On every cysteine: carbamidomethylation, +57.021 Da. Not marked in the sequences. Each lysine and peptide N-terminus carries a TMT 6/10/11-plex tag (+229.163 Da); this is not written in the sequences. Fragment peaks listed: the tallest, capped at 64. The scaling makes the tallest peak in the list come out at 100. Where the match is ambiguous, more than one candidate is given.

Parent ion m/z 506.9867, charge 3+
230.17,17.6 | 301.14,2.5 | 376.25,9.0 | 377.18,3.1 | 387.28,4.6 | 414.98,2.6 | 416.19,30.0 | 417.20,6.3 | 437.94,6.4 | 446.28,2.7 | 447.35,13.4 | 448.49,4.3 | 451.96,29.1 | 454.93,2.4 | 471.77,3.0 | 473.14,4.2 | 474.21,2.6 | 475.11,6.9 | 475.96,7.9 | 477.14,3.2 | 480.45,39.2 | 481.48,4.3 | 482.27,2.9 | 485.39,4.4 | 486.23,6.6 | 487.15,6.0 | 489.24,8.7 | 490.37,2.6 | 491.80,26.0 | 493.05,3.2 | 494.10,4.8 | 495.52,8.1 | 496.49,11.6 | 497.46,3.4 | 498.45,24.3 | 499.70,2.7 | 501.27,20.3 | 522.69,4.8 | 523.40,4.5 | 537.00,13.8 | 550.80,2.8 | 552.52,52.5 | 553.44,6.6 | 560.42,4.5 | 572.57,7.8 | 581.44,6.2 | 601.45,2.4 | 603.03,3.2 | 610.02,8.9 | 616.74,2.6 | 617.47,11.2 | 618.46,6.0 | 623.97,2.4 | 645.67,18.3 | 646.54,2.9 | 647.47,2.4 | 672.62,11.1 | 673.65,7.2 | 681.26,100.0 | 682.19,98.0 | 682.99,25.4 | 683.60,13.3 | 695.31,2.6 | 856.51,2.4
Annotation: 376.25 -> y_1; 447.35 -> y_2; 560.42 -> y_3; 617.47 -> y_4; 552.52 -> y_6^2; 610.02 -> y_7^2; 301.14 -> b_1; 416.19 -> b_2; 451.96 -> b_4^2; 480.45 -> b_5^2; 537.00 -> b_6^2; 501.27 -> precursor-18^3; 377.18 -> y_1+i; 417.20 -> b_2+i; 448.49 -> y_2+i; 618.46 -> y_4+i
Interpretation: ADKEGIAK (confident, 99%)
Molecular formula: C59[13C]12H122N13[15N]3O19; Precursor error: -0.2 ppm; Intensity explained: 33%; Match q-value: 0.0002; Organism: Homo sapiens; Observed mass: 1517.938 Da; Order not fixed by the main ion series: K3-E4

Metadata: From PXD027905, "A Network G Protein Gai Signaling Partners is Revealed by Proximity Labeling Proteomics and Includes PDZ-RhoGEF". Biological source: Homo sapiens. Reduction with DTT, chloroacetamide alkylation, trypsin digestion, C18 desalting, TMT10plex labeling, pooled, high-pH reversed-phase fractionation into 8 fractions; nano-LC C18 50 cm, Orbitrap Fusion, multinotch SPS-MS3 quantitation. Proteins were cut into peptides with trypsin. Tandem mass spectra were obtained on Orbitrap Fusion by means of CID fragmentation. Fragment m/z values are accurate only to about 0.5.